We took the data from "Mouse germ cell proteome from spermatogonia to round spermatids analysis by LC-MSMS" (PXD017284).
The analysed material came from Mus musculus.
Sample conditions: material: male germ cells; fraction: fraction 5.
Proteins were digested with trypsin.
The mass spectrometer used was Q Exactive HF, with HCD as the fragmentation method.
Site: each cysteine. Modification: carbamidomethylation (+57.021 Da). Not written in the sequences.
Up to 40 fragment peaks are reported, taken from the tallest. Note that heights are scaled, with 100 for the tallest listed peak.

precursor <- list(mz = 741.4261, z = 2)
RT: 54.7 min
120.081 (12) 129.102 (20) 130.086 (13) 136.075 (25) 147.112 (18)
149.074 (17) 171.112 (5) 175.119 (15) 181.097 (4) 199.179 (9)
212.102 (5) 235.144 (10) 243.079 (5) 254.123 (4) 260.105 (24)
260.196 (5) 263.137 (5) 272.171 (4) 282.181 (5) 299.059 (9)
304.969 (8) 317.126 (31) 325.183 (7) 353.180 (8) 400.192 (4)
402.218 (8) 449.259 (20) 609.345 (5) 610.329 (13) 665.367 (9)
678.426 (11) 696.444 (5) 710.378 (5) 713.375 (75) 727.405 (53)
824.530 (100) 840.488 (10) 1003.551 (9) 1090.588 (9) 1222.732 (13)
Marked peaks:
- 147.112: y1 +K
- 260.196: y2 +I
- 824.530: y7
- 260.105: b2 +MQ
- 317.126: b3 +G
- 129.102: y1-H2O
- 130.086: y1-NH3
- 243.079: b2-NH3
- 678.426: internal PRPTII
Proposed peptide: MQGILDPRPTIIK [fairly confident, 90%]
Mods: none
Error: -4.0 ppm
Explained intensity: 37%
Protein: Gephyrin (Gphn, Q8BUV3)
Residues: 679-691
Organism: Mus musculus
Neutral mass: 1480.838 Da